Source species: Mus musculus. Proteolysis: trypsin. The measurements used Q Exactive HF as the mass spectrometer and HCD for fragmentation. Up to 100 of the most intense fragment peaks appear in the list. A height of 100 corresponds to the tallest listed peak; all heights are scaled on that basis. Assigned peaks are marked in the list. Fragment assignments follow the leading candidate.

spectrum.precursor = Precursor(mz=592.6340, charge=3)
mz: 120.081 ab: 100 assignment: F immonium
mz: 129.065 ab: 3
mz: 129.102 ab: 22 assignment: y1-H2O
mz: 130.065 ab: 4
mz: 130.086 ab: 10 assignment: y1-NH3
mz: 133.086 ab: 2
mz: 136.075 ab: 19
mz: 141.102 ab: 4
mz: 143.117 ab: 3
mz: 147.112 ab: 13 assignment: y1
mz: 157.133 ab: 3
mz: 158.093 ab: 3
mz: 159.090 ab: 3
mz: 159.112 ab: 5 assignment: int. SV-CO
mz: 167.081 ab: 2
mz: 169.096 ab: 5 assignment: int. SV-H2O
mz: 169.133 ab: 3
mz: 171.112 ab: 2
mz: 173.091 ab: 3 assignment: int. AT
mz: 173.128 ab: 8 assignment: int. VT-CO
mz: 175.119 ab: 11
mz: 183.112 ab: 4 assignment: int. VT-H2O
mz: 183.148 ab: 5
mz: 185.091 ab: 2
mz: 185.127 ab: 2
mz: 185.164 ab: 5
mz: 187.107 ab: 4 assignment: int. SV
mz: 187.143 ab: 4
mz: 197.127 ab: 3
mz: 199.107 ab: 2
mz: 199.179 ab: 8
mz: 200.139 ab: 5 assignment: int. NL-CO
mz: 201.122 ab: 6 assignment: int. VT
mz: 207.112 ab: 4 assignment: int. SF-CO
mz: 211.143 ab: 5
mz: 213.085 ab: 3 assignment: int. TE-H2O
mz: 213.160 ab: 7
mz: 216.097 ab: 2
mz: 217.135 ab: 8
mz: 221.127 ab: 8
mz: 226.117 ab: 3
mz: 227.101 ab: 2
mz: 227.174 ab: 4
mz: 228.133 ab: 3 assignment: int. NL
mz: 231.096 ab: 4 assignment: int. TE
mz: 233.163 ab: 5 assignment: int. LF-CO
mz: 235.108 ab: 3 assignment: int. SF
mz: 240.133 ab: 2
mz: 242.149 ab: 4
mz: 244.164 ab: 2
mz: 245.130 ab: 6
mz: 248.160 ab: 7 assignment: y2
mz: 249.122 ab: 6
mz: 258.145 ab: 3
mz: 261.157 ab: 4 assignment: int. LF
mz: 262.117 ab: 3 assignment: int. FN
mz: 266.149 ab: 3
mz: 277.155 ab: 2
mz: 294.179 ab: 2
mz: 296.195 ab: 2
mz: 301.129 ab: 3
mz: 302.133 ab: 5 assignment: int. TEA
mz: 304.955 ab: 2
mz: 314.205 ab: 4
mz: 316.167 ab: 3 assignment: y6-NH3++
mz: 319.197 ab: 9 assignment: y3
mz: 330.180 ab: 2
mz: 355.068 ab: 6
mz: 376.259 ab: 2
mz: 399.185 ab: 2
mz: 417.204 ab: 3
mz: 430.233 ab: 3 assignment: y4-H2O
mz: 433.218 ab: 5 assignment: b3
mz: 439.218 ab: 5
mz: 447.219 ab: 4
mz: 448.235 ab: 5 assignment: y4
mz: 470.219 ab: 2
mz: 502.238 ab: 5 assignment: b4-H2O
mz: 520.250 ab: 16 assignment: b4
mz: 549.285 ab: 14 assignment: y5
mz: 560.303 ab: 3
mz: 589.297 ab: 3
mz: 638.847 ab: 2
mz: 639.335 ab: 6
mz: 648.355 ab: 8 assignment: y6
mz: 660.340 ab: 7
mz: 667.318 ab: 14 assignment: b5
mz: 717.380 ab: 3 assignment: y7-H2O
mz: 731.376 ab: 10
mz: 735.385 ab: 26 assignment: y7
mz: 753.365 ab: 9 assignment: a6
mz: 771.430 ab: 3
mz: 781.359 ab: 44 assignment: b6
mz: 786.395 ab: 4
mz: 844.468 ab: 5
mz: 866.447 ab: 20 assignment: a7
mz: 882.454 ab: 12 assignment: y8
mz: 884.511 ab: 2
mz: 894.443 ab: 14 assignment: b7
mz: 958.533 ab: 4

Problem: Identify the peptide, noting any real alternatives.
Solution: {"RFESFNLFSVTEATK": "99%"}

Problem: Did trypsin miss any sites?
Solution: 1 left uncut: after R1.

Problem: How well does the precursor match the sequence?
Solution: Theory gives m/z 592.6369; the error is then -5.0 ppm.

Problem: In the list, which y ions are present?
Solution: y1, y2, y3, y4, y5, y6, y7 and y8.

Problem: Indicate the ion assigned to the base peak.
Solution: The m/z 120.081 peak is F immonium, meaning the immonium ion of phenylalanine.